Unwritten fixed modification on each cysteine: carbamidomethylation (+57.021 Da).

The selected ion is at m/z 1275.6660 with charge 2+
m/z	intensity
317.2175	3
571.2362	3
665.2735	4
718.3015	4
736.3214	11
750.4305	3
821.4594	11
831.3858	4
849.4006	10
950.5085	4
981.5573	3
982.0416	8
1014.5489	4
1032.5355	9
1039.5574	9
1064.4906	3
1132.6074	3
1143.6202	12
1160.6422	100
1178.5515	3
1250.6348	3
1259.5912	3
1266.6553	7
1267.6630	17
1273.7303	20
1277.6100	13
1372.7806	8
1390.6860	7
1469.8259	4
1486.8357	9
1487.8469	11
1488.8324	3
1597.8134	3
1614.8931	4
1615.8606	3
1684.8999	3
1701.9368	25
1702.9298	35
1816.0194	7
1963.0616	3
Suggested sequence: LASSDDFISQNVIPLEAYRNGLK [99%]
Mods: none
Precursor error: +1.9 ppm
Species: Homo sapiens
Neutral mass: 2549.317 Da
Residues whose order the peaks leave open: L1-D6, P14-L15, Y18-N20, G21-K23
Peak assignments:
317.2175	3	y3
571.2362	3	b6-18
665.2735	4	unassigned
718.3015	4	b7-18
736.3214	11	b7
750.4305	3	y6
821.4594	11	y7
831.3858	4	b8-18
849.4006	10	b8
950.5085	4	y8
981.5573	3	y17^2
982.0416	8	unassigned
1014.5489	4	unassigned
1032.5355	9	unassigned
1039.5574	9	unassigned
1064.4906	3	b10
1132.6074	3	unassigned
1143.6202	12	y10-17
1160.6422	100	y10
1178.5515	3	b11
1250.6348	3	unassigned
1259.5912	3	b12-18
1266.6553	7	precursor-18^2
1267.6630	17	unassigned
1273.7303	20	y11
1277.6100	13	b12
1372.7806	8	y12
1390.6860	7	b13
1469.8259	4	y13-17
1486.8357	9	y13
1487.8469	11	y13 M+1
1488.8324	3	unassigned
1597.8134	3	unassigned
1614.8931	4	y14
1615.8606	3	unassigned
1684.8999	3	y15-17
1701.9368	25	y15
1702.9298	35	y15 M+1
1816.0194	7	unassigned
1963.0616	3	unassigned

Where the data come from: Organism(s): Homo sapiens. Proteins were digested with trypsin. The experiment used HCD for fragmentation.